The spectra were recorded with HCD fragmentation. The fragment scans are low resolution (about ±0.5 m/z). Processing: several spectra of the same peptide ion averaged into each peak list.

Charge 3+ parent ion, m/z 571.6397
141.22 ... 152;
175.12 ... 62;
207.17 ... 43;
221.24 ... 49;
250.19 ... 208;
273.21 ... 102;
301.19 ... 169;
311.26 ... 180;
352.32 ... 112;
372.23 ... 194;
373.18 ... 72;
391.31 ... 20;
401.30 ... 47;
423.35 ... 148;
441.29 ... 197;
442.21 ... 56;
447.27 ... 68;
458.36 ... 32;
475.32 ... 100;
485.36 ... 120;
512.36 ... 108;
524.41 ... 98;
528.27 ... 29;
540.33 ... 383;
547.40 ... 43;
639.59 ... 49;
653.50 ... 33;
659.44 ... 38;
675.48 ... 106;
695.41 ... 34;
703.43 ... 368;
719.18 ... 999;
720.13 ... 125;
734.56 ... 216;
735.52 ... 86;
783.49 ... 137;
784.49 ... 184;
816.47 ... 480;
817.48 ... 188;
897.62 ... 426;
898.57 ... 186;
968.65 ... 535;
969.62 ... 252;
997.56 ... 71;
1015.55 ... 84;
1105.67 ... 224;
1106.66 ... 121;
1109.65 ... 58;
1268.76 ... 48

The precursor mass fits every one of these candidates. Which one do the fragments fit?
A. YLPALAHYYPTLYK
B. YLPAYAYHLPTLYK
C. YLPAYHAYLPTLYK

C, namely YLPAYHAYLPTLYK.

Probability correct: 99%
Identified fragments:
- y3, 423.35
- y4, 524.41
- y5++, 311.26
- y6, 734.56
- y7, 897.62
- y8, 968.65
- y9, 1105.67
- y10, 1268.76
- y12++, 719.18
- b7, 816.47
- y6 isotope, 735.52
- b7 isotope, 817.48
- y7 isotope, 898.57
- y8 isotope, 969.62
- y9 isotope, 1106.66